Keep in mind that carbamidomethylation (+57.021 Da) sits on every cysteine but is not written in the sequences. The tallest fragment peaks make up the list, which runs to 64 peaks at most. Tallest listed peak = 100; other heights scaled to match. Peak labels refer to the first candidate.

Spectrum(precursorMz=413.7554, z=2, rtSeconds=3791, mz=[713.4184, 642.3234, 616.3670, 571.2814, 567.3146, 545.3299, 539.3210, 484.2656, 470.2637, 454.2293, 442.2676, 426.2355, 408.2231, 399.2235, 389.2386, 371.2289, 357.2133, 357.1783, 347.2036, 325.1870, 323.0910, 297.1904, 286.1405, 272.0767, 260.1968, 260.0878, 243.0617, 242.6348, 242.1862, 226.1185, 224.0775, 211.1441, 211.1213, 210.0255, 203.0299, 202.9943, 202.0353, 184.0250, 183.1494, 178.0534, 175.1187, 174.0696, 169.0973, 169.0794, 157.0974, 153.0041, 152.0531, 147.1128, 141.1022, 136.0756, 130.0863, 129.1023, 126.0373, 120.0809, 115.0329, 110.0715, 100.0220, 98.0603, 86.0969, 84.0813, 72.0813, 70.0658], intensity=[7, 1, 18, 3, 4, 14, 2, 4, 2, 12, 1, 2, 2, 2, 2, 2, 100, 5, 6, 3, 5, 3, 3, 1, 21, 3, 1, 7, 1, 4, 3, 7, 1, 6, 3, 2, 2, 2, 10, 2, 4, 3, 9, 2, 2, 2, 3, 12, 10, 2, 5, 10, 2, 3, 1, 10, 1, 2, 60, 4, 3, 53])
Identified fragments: y_1 = 147.1128 | y_2 = 260.1968 | y_3 = 389.2386 | y_5 = 545.3299 | y_6 = 616.3670 | y_7 = 713.4184 | y_7²⁺ = 357.2133 | b_2 = 211.1441 | b_6 = 567.3146 | y_1-H2O = 129.1023 | y_1-NH3 = 130.0863 | y_2-H2O = 242.1862 | y_3-H2O = 371.2289 | a_2 = 183.1494 | a_6 = 539.3210 | PA-CO internal = 141.1022 | GV internal = 157.0974 | PA internal = 169.0973 | PAG internal = 226.1185 | GVE internal = 286.1405 | PAGV internal = 325.1870 | AGVE internal = 357.1783 | GVEI internal = 399.2235 | PAGVE internal = 454.2293 | imm(P) = 70.0658 | imm(V) = 72.0813 | imm(K-NH3) = 84.0813 | imm(L/I) = 86.0969
Best candidate: LPAGVEIK [0.99]
Theoretical neutral mass: 825.4960 Da
From protein: Large ribosomal subunit protein uL6 (rplF, Q9HWF0)
Species: Pseudomonas aeruginosa
Looks chimeric with: ARVEDALHATR (3+, m/z 413.56): y_1 = 175.1187 | y_3 = 347.2036 | y_4 = 484.2656 | b_5 = 571.2814 | b_6 = 642.3234

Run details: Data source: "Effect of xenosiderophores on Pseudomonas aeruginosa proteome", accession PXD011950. Species: Pseudomonas aeruginosa PAO1. Conditions of this sample: strain: PAO1; material: cell lysate; medium: iron-starvation medium. The digesting enzyme was trypsin. Recorded on Q Exactive.